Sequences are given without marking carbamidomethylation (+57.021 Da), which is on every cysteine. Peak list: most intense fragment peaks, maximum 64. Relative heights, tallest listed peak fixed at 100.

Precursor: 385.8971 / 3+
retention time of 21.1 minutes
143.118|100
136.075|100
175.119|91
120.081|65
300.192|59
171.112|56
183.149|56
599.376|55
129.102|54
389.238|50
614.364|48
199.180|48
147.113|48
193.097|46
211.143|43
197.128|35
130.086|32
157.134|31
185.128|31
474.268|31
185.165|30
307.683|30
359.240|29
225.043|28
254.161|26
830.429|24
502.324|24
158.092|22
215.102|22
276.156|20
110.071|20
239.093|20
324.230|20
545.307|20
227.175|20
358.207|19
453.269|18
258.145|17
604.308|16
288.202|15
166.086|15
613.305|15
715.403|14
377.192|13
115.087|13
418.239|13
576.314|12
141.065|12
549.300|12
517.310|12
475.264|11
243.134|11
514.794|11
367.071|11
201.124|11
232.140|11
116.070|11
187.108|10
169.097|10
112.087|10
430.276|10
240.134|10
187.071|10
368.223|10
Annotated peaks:
mz,ion
175.119,y(1)
614.364,y(5)
199.180,a(2)
307.683,y(5)++
830.429,y(7)
158.092,y(1)-NH3
227.175,b(2)
358.207,y(6)++
715.403,y(6)
418.239,y(3)
517.310,y(4)
112.087,imm R-NH3
Plausible peptides:
  IIVDTPVKDR - 99%
Modifications: none
Theoretical neutral mass: 1154.6659 Da
Precursor error: +3.1 ppm
Bond coverage: 7 of 9
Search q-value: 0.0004
Specificity: one end was not made by the enzyme
Stretches of unproven order: K8-D9

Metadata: Digestion of the proteins employed trypsin. Fragment spectra were generated by HCD and measured on Q Exactive.